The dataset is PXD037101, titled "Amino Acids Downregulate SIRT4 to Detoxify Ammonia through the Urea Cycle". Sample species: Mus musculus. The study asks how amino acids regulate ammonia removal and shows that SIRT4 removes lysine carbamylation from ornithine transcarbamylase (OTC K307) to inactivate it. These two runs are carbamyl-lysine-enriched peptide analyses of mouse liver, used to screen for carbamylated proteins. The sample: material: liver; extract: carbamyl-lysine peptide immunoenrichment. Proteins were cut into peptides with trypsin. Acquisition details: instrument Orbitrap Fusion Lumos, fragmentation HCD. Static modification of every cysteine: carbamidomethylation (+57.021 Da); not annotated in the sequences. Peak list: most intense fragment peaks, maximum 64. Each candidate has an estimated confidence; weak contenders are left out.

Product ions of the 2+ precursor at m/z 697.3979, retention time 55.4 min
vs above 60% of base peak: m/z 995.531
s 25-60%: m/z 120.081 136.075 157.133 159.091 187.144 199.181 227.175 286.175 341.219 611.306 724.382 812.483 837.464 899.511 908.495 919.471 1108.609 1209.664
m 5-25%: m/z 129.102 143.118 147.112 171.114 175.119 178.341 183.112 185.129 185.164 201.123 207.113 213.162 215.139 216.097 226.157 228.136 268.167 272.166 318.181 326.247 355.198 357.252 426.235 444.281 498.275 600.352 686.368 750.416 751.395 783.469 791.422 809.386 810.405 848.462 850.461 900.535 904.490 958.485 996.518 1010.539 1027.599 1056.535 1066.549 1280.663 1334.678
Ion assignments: {"y1": 175.119, "y4": 611.306, "y5": 724.382, "y6": 837.464, "y7": 908.495, "y8": 995.531, "y8²⁺": 498.275, "y9": 1108.609, "y10": 1209.664, "b2": 185.129, "b3": 286.175, "b3-H2O": 268.167, "a2": 157.133, "Imm-Y": 136.075}
Best hit: AITLSALIYCLR 0.99
Precursor mass error: +1.0 ppm | Precursor neutral mass: 1392.781 Da